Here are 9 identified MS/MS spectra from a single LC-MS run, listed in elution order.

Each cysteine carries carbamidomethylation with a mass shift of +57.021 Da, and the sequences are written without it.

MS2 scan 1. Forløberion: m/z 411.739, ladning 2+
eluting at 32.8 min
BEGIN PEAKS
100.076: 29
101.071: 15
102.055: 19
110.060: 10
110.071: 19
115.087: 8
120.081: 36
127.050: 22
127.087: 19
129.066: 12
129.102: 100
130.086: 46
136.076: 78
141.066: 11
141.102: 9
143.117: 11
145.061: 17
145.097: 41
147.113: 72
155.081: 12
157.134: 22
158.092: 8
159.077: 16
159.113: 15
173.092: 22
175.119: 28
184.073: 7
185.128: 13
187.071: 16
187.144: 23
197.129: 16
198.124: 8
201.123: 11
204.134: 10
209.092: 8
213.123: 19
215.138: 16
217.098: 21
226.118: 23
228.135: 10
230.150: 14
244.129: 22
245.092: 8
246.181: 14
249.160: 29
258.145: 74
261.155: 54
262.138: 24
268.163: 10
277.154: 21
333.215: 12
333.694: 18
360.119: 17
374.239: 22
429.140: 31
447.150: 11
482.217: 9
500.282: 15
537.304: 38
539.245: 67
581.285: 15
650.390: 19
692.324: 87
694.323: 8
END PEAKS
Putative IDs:
1. ATLYINK (very strong, 98%)
Modified residues: none
Protein: Reticulon-like protein (D9Q98_000709, A0A9D4TYJ8)
Species: Chlorella vulgaris
Matched peaks:
129.102  y1-H2O
130.086  y1-NH3
136.076  imm. Y
145.097  a2
147.113  y1
155.081  b2-H2O
173.092  b2
244.129  y2-NH3
261.155  y2
268.163  b3-H2O
374.239  y3
537.304  y4
650.390  y5

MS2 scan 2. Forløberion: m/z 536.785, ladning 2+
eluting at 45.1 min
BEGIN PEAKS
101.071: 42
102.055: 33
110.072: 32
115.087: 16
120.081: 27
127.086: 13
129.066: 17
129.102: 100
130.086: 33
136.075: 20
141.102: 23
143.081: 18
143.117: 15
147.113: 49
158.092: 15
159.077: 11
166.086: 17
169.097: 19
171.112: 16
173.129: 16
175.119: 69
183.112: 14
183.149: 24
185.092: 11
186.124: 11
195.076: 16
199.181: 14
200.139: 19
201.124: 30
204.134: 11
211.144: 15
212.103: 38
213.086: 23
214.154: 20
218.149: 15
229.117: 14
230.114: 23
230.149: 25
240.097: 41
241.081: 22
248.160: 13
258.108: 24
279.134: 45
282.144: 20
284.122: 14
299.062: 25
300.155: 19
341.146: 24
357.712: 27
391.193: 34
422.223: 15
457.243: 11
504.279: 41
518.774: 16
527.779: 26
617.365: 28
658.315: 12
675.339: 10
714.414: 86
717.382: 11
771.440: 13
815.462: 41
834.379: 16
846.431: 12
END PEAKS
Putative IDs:
1. QETPLITDR (very strong, 99%)
Modified residues: none
Matched peaks:
101.071  a1
102.055  imm. E
158.092  y1-NH3
175.119  y1
230.114  a2
240.097  b2-H2O
241.081  b2-NH3
258.108  b2
341.146  b3-H2O
357.712  y6 2+
391.193  y3
504.279  y4
527.779  precursor-H2O 2+
617.365  y5
714.414  y6
815.462  y7

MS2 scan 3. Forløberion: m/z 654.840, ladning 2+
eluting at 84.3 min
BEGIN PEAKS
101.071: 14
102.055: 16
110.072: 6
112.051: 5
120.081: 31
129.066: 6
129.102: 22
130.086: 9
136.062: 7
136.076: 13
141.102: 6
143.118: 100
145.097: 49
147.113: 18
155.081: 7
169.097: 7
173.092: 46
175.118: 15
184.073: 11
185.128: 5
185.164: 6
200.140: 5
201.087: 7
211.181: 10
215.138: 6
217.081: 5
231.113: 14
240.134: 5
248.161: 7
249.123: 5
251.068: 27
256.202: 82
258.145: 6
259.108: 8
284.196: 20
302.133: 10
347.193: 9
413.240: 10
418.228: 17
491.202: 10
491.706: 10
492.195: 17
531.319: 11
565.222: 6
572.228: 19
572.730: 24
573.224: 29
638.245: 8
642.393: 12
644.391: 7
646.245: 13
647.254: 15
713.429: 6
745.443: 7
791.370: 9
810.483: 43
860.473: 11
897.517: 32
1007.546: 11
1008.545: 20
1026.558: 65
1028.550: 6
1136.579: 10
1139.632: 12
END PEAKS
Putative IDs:
1. TAEFDTIIAAEK (very strong, 99%)
Modified residues: none
Protein: DNA/RNA-binding protein Alba-like domain-containing protein (D9Q98_010040, A0A9D4TMK7)
Species: Chlorella vulgaris
Matched peaks:
102.055  imm. E
120.081  imm. F
129.102  y1-H2O
130.086  y1-NH3
145.097  a2
147.113  y1
155.081  b2-H2O
173.092  b2
258.145  y2-H2O
302.133  b3
347.193  y3
418.228  y4
531.319  y5
644.391  y6
745.443  y7
860.473  y8
1007.546  y9
1136.579  y10

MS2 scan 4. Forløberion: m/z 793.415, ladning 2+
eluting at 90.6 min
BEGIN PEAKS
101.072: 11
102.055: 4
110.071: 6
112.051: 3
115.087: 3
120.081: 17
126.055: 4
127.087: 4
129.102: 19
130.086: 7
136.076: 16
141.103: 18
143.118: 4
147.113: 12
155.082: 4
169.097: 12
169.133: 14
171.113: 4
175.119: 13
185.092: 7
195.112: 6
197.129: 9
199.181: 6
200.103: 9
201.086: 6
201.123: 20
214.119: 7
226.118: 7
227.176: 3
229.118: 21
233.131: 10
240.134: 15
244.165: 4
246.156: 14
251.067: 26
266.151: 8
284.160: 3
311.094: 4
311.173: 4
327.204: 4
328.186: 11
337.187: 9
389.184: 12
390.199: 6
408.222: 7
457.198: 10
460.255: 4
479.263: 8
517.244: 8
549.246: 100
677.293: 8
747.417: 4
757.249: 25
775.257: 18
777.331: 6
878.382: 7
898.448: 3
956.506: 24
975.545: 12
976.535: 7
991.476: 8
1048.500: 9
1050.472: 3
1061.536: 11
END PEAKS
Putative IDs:
1. M[Oxidation]LQQLPADLGIDAGK (strong, 90%)
Modified residues: oxidation on M1
Protein: Uncharacterized protein (D9Q98_001502, A0A9D4U0J6)
Species: Chlorella vulgaris
Matched peaks:
101.072  imm. Q
129.102  y1-H2O
130.086  y1-NH3
147.113  y1
197.129  b2-CH4SO
233.131  a2
389.184  b3
390.199  y4
517.244  b4
956.506  y10

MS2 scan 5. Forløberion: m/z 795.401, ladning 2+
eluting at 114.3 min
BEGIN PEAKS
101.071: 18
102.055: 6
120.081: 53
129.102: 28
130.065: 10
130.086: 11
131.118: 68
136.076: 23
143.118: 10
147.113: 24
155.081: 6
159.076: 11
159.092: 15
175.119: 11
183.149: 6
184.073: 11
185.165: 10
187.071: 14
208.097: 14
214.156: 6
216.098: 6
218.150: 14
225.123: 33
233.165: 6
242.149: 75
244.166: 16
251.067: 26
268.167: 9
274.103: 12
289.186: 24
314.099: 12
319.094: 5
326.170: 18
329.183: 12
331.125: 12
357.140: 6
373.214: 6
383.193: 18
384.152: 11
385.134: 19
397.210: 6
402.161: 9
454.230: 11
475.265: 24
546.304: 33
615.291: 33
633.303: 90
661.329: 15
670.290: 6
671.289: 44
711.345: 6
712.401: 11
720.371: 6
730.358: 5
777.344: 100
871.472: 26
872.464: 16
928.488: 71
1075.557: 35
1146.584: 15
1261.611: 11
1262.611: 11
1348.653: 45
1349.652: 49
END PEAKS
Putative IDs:
1. IQSDAFGPLDAWAAK (very strong, 99%)
Modified residues: none
Protein: Uncharacterized protein (D9Q98_006178, A0A9D4TX56)
Species: Chlorella vulgaris
Matched peaks:
101.071  imm. Q
120.081  imm. F
129.102  y1-H2O
130.086  y1-NH3
147.113  y1
159.092  imm. W
214.156  a2
218.150  y2
225.123  b2-NH3
242.149  b2
268.167  int GPL
274.103  int SDA
289.186  y3
326.170  int PLD
329.183  b3
331.125  int QSD
383.193  int GPLD
397.210  int PLDA
402.161  int QSDA
475.265  y4
546.304  y5
661.329  y6
871.472  y8
928.488  y9
1075.557  y10
1146.584  y11
1261.611  y12
1262.611  y12 iso1
1348.653  y13
1349.652  y13 iso1

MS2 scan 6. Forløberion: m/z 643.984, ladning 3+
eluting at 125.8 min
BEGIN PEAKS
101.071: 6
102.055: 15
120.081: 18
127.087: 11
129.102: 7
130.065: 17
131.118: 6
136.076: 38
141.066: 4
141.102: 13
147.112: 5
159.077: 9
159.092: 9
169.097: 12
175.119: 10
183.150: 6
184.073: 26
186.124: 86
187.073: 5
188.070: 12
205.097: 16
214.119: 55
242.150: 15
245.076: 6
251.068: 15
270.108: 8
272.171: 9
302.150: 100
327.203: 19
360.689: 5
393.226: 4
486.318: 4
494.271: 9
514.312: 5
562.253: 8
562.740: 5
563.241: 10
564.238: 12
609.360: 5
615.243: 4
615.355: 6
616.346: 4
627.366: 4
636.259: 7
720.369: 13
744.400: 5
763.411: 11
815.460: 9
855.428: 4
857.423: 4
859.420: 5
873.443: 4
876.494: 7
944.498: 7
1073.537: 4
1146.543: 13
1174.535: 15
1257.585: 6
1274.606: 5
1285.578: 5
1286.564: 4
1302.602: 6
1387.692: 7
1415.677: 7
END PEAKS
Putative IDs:
1. NVLQGTDEEEFRPIPW (strong, 90%)
Modified residues: none
Protein: Chlorophyll a-b binding protein, chloroplastic (D9Q98_008432, A0A9D4TGL7)
Species: Chlorella vulgaris
Matched peaks:
101.071  imm. Q
102.055  imm. E
120.081  imm. F
141.066  int GT-H2O
159.077  int GT
159.092  imm. W
186.124  a2
205.097  y1
214.119  b2
242.150  int LQ
245.076  int DE
302.150  y2
327.203  b3
494.271  b5-H2O
514.312  int FRPI
815.460  y6
944.498  y7
1073.537  y8

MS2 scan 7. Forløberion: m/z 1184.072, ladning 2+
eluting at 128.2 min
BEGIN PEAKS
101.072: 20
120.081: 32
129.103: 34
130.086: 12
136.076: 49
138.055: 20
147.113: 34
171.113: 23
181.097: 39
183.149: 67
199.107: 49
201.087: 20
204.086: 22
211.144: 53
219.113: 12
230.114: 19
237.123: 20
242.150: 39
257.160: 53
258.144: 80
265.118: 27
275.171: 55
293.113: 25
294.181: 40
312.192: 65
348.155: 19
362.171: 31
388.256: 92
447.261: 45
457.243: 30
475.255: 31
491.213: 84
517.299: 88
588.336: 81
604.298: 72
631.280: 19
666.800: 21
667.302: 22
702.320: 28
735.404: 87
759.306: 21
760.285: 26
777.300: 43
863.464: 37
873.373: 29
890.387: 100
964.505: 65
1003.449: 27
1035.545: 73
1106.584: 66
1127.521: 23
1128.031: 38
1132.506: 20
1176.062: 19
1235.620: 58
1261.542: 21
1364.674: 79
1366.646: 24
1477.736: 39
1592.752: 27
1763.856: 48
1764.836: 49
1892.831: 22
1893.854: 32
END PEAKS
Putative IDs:
1. LPTYEGNDIEEAATQFAELQK (very strong, 99%)
Modified residues: none
Protein: ATP synthase subunit d, mitochondrial (D9Q98_000865, A0A9D4TZU9)
Species: Chlorella vulgaris
Matched peaks:
101.072  imm. Q
120.081  imm. F
129.103  y1-H2O
130.086  y1-NH3
136.076  imm. Y
147.113  y1
171.113  int PT-CO
181.097  int PT-H2O
183.149  a2
199.107  int PT
201.087  int EA
211.144  b2
219.113  int FA
230.114  int TQ
237.123  int TY-CO
242.150  int LQ
257.160  y2-H2O
258.144  y2-NH3
265.118  int TY
275.171  y2
293.113  int YE
294.181  b3-H2O
312.192  b3
348.155  int FAE
362.171  int PTY
388.256  y3
447.261  a4
457.243  b4-H2O
475.255  b4
491.213  int PTYE
517.299  y4
588.336  y5
604.298  b5
735.404  y6
863.464  y7
873.373  b8-NH3
890.387  b8
964.505  y8
1035.545  y9
1106.584  y10
1127.521  y20 2+
1128.031  y20 2+ iso1
1132.506  b10
1235.620  y11
1261.542  b11
1364.674  y12
1477.736  y13
1763.856  y16

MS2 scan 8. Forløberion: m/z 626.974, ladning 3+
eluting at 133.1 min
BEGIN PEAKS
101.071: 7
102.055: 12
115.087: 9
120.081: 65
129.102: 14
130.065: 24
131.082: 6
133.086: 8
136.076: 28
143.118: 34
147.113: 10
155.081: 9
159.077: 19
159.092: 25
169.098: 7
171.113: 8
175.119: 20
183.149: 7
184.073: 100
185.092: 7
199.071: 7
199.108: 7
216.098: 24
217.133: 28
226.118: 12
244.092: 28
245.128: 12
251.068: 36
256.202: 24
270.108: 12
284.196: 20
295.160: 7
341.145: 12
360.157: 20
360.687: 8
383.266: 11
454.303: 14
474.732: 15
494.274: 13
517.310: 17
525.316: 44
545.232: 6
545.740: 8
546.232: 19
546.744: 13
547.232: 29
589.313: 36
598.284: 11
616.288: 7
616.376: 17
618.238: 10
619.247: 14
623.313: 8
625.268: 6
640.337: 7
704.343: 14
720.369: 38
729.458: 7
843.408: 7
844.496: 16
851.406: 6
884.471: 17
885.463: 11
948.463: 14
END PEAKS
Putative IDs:
1. TGETGLGPFAPFDPLGM[Oxidation]R (strong, 90%)
Modified residues: oxidation on M17
Protein: Chlorophyll a-b binding protein, chloroplastic (D9Q98_008432, A0A9D4TGL7)
Species: Chlorella vulgaris
Matched peaks:
102.055  imm. E
120.081  imm. F
131.082  a2
159.077  b2
175.119  y1
270.108  b3-H2O
295.160  y5 2+
360.157  int PFD
474.732  y8 2+
525.316  y5-CH4SO
589.313  y5
598.284  b7-H2O
616.288  b7
623.313  y11-H2O 2+
640.337  y6-CH4SO
704.343  y6
851.406  y7
948.463  y8

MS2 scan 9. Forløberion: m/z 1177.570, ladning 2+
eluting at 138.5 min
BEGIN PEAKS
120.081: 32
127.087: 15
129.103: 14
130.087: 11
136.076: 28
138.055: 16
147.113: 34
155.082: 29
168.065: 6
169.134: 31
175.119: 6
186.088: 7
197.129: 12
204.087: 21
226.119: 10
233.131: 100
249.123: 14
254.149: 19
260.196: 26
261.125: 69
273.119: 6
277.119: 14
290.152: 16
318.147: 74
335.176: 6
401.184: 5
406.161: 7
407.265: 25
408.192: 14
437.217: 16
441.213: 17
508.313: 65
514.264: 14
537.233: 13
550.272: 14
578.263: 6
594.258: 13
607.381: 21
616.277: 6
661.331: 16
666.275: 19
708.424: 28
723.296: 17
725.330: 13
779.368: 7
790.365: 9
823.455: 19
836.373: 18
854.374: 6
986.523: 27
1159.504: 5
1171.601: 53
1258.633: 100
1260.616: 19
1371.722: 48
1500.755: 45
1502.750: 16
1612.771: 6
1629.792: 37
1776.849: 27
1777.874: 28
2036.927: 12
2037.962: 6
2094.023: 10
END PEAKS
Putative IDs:
1. M[Oxidation]IGPYFEELSGQYDTVTFLK (very strong, 99%)
Modified residues: oxidation on M1
Protein: Thioredoxin (D9Q98_007762, A0A9D4THJ6)
Species: Chlorella vulgaris
Matched peaks:
120.081  imm. F
127.087  int GP-CO
129.103  y1-H2O
130.087  y1-NH3
136.076  imm. Y
147.113  y1
155.082  int GP
186.088  int GQ
197.129  b2-CH4SO
233.131  a2
249.123  int TF
254.149  b3-CH4SO
260.196  y2
261.125  b2
273.119  int SGQ
277.119  int FE
290.152  a3
318.147  b3
406.161  int FEE
407.265  y3
408.192  int PYF
508.313  y4
514.264  b5-CH4SO
537.233  int PYFE
550.272  a5
578.263  b5
607.381  y5
661.331  b6-CH4SO
666.275  int PYFEE
708.424  y6
725.330  b6
823.455  y7
836.373  b7-H2O
854.374  b7
986.523  y8
1171.601  y10
1258.633  y11
1371.722  y12
1500.755  y13
1612.771  y14-NH3
1629.792  y14
1776.849  y15
2094.023  y18

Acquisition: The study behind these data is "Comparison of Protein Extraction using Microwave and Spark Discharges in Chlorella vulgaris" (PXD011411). Organism of origin: Chlorella vulgaris. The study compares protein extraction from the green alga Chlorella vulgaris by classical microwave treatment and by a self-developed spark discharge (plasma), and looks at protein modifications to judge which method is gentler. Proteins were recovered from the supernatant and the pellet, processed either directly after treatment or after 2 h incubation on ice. Pellets bead-homogenised in TRIS/NaCl/TCEP buffer with CHAPS rinse; acetone precipitation, TCEP reduction, iodoacetamide alkylation, trypsin digestion, C18 stage-tip desalting; nano-LC reversed-phase C18 245 min gradient on Q Exactive, DDA Top10 HCD, label-free. The sample: material: whole cells; treatment: spark discharge; extract: pellet; time: directly processed. Cleaved with trypsin. Data were collected with HCD fragmentation on Q Exactive.